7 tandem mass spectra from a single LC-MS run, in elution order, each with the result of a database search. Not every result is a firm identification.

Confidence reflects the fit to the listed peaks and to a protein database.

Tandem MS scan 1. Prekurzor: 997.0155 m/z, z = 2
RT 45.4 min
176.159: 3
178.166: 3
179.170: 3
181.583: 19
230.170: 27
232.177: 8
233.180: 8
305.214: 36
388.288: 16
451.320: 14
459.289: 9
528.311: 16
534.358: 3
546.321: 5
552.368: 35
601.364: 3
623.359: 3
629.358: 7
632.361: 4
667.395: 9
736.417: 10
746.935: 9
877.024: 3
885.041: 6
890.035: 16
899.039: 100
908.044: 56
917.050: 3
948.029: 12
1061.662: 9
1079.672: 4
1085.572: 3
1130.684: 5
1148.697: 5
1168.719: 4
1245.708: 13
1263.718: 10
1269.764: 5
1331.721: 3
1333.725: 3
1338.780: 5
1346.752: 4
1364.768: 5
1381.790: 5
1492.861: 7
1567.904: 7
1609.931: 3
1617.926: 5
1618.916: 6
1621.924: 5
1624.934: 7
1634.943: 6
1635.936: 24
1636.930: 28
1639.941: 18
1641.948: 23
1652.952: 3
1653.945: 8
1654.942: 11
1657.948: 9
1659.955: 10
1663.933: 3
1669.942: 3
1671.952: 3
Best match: [TMTpro]-PGS[Phospho]TK[TMTpro]S[Phospho]DTK[TMTpro]
Reliability: strong, 85%
Next best: [TMTpro]-PGST[Phospho]K[TMTpro]S[Phospho]DTK[TMTpro] [very weak, 10%]
Too few site-determining ions to place the modification firmly.
Formula: C61[13C]21H142N14[15N]6O31P2; Precursor mass error: +0.6 ppm; Bond coverage: 4 of 8
Fragment annotation (first sequence):
ion	m/z
tag ion	305.214
y2	552.368
b3-H3PO4	528.311
y1	451.320
prec-H3PO4++	948.029
y4-H3PO4	736.417
b2	459.289
y3	667.395
b5-H3PO4	1061.662
b4-H3PO4	629.358
y6-H3PO4	1269.764
y5-H3PO4	1168.719
y2-H2O	534.358

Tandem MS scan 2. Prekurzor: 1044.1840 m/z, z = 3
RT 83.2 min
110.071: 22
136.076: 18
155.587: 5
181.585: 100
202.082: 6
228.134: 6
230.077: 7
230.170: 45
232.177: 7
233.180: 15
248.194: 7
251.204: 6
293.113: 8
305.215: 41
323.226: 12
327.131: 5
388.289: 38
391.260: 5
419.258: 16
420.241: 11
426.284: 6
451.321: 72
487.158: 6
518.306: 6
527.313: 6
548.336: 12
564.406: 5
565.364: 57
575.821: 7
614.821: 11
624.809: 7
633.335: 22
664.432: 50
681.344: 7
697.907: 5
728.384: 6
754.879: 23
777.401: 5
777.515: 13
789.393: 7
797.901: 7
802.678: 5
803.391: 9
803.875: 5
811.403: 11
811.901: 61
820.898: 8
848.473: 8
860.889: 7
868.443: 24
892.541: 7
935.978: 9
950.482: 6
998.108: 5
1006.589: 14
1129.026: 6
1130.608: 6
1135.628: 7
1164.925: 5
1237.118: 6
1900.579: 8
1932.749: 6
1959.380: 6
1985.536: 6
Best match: [TMTpro]-NK[TMTpro]S[Phospho]DDDQNNIYENDIVNK[TMTpro]
Reliability: very strong, 99%
Formula: C111[13C]21H212N29[15N]6O49P; Precursor mass error: -4.3 ppm; Bond coverage: 10 of 17
Fragment annotation:
ion	m/z
y1	451.321
y2	565.364
y3	664.432
tag ion	305.215
b6-H3PO4++	633.335
immonium Y	136.076
b1	419.258
y6	1006.589
y4	777.515
y2-NH3	548.336
b9-H3PO4++	811.403
y7	1135.628
y5	892.541
b5-H3PO4++	575.821
b5++	624.809
b4-H3PO4++	518.306
b2++	426.284
a1	391.260

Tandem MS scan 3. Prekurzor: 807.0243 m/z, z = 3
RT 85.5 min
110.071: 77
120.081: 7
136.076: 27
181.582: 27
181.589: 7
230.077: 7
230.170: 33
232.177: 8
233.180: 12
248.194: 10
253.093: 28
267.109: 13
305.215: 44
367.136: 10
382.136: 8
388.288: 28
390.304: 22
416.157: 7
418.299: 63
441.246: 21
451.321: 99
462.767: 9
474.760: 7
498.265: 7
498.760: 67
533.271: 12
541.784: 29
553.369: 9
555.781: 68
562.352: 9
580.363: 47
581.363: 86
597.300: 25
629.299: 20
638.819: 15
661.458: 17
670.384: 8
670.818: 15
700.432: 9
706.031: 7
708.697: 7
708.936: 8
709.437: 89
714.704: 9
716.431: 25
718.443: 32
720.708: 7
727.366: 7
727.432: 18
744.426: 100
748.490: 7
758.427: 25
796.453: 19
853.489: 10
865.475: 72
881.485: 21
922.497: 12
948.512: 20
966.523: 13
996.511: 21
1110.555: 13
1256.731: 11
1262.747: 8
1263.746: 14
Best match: [TMTpro]-LYYHDNM[Oxidation]T[Phospho]SS[Phospho]FEK[TMTpro]
Reliability: moderate, 70%
Next best: [TMTpro]-LYYHDNM[Oxidation]TS[Phospho]S[Phospho]FEK[TMTpro] [very weak, 20%]; [TMTpro]-LYYHDNM[Oxidation]T[Phospho]S[Phospho]SFEK[TMTpro] [very weak, 10%]
Too few site-determining ions to place the modification firmly.
Fragment annotation (first sequence):
ion	m/z
b3	744.426
y1	451.321
b2	581.363
immonium H	110.071
b6++	555.781
b5++	498.760
b1	418.299
y2	580.363
tag ion	305.215
internal HD	253.093
immonium Y	136.076
a3	716.431
a1	390.304
b5	996.511
b4	881.485
b4++	441.246
b7++	629.299
y4-H3PO4	796.453
y3	727.432
b8-H3PO4++	670.818
b6	1110.555
a4	853.489
internal HDN	367.136
a2	553.369
y2-H2O	562.352
internal DN	230.077
internal YHD	416.157
immonium F	120.081

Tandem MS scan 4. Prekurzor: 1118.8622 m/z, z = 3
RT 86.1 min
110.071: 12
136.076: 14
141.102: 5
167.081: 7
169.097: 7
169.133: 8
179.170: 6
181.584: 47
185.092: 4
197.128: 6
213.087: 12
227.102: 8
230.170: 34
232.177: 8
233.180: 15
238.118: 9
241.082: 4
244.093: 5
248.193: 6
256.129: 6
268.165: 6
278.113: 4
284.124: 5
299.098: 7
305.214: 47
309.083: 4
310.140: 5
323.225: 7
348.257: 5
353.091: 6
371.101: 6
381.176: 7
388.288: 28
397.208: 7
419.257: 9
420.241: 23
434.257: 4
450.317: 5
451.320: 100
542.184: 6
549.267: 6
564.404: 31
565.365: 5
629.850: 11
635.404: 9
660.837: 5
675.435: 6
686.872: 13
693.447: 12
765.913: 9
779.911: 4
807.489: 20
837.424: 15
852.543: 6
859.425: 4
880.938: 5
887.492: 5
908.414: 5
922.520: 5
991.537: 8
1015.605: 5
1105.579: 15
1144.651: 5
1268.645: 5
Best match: [TMTpro]-DK[TMTpro]YENNWDSNNYNS[Phospho]DNEIK[TMTpro]
Reliability: very strong, 99%
Formula: C123[13C]21H216N31[15N]6O52P; Precursor mass error: -0.3 ppm; Bond coverage: 14 of 18
Fragment annotation:
ion	m/z
y1	451.320
tag ion	305.214
y2	564.404
b1	420.241
y4	807.489
b8++	837.424
y7-H3PO4	1105.579
immonium Y	136.076
b6++	686.872
y3	693.447
b5++	629.850
y6-H3PO4	991.537
y3-H2O	675.435
b2	852.543
b4	1144.651
internal EN	244.093
b9++	880.938
y5	922.520
y8-H3PO4	1268.645
b3	1015.605
internal NY	278.113
b7++	779.911

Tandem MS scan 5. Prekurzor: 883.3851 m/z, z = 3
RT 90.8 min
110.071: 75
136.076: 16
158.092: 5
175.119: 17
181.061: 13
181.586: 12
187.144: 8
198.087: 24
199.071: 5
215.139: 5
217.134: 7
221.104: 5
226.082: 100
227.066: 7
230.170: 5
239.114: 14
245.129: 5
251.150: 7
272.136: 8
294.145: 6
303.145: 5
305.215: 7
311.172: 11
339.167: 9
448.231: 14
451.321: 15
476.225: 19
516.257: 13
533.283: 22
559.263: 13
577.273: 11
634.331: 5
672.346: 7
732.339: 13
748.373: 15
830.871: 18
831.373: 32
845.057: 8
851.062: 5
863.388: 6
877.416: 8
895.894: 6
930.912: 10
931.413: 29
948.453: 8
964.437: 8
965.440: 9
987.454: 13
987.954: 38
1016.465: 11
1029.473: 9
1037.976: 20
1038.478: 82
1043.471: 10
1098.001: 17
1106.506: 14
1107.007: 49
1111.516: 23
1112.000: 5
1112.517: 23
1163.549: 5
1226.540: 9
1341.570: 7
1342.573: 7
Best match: [Acetyl]-S[Phospho]NIHTLAEYRDDYAENTPFNR
Reliability: very strong, 99%
Formula: C111H163N32O42P; Precursor mass error: -0.2 ppm; Bond coverage: 14 of 20
Fragment annotation:
ion	m/z
b2-H3PO4	226.082
immonium H	110.071
y13++ 13C	831.373
y9 13C	1112.517
y9	1111.516
y4	533.283
y17++	1037.976
b4-H3PO4	476.225
y13++	830.871
y1	175.119
y18-NH3++	1098.001
immonium Y	136.076
y6	748.373
y18++	1106.506
internal HT	239.114
y4-NH3	516.257
y16++	987.454
b5-H3PO4	577.273
y15++	930.912
b3-H3PO4	339.167
y10	1226.540
y7	877.416
internal TL-CO	187.144
y2-NH3	272.136
y8	948.453
y11 13C	1342.573
y11	1341.570
internal IH	251.150
internal PF-CO	217.134
internal HT-H2O	221.104
y5	634.331
internal TL	215.139
y1-NH3	158.092
internal PF	245.129

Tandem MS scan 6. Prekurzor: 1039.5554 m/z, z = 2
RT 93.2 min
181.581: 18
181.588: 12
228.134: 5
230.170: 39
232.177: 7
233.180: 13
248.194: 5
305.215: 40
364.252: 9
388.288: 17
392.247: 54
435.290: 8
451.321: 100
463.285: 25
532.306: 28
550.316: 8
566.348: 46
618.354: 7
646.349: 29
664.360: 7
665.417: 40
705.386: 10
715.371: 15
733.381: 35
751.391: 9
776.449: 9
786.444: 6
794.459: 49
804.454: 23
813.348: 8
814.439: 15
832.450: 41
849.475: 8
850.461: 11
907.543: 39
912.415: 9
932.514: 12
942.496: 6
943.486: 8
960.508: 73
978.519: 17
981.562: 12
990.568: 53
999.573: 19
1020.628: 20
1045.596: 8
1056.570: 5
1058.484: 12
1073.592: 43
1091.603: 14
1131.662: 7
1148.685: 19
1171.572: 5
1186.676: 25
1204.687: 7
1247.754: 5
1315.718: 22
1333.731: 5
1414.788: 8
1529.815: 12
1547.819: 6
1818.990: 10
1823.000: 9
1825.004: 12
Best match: [TMTpro]-SASNS[Phospho]VQIIEVDK[TMTpro]
Reliability: strong, 95%
Formula: C74[13C]14H151N18[15N]4O32P; Precursor mass error: +0.4 ppm; Bond coverage: 12 of 12
Fragment annotation:
ion	m/z
y1	451.321
b7-H3PO4	960.508
b1	392.247
prec-H3PO4++	990.568
y4	794.459
y2	566.348
b8-H3PO4	1073.592
b6-H3PO4	832.450
tag ion	305.215
y3	665.417
y5	907.543
b5-H3PO4	733.381
b4-H2O	646.349
b3-H2O	532.306
b2	463.285
b9-H3PO4	1186.676
b10-H3PO4	1315.718
y6	1020.628
y7	1148.685
b12-H3PO4	1529.815
b7	1058.484
b6-H2O	912.415
a1	364.252
y4-H2O	776.449
b11-H3PO4	1414.788
b3	550.316
b5-H2O	813.348
a2	435.290
y7-NH3	1131.662
b4	664.360
internal VQ	228.134
y8	1247.754
b8	1171.572

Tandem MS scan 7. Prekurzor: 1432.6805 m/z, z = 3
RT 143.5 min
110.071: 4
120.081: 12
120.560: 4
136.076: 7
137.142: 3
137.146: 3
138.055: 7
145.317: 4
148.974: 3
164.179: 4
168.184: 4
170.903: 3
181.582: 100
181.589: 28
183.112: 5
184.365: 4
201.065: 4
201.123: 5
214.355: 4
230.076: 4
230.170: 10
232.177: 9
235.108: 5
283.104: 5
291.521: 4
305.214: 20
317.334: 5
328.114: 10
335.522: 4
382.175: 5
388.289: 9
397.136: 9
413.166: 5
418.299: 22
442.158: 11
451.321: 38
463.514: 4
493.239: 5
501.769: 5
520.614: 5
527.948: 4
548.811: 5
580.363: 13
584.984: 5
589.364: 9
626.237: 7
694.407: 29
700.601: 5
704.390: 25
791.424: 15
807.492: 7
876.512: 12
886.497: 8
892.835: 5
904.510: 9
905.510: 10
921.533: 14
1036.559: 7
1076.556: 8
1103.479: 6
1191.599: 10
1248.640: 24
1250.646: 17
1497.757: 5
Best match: [TMTpro]-LGNDSIGDNIS[Phospho]IVDFNGENNVEVTFPDDNINEK[TMTpro]
Reliability: weak, 50%
Next best: [TMTpro]-LGNDSIGDNISIVDFNGENNVEVT[Phospho]FPDDNINEK[TMTpro] [weak, 40%]
Too few site-determining ions to place the modification firmly.
Fragment annotation (first sequence):
ion	m/z
y1	451.321
y3	694.407
b4	704.390
y8	1248.640
b1	418.299
tag ion	305.214
b5	791.424
y5	921.533
y2	580.363
a6	876.512
immonium F	120.081
internal PDDN	442.158
b6 13C	905.510
internal PDD	328.114
b3	589.364
b6	904.510
b8	1076.556
b6-H2O	886.497
y6	1036.559
y4	807.492
internal IS[Phospho]IV	493.239

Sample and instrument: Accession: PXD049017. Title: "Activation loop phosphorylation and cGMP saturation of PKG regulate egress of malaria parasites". Taxonomy: Plasmodium falciparum 3D7. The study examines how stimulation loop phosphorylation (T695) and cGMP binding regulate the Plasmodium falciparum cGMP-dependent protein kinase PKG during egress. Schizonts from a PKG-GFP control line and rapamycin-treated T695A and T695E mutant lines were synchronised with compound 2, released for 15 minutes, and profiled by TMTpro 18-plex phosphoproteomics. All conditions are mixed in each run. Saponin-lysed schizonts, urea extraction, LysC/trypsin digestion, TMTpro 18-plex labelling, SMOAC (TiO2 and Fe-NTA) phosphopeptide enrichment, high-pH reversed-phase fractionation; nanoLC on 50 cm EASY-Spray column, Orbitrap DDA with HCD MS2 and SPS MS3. Sample conditions: strain: 3D7; material: schizonts; treatment: compound 2 for 2 h then washout for 15 min; extract: phosphopeptides (SMOAC TiO2 and Fe-NTA), high pH reversed-phase fraction; tmt mix: PKG-GFP control, pkg T695A and pkg T695E lines (rapamycin treated), 3 biological x 2 technical replicates; fraction: 4. The sample was digested using trypsin. Run on Orbitrap Eclipse, fragmented with HCD.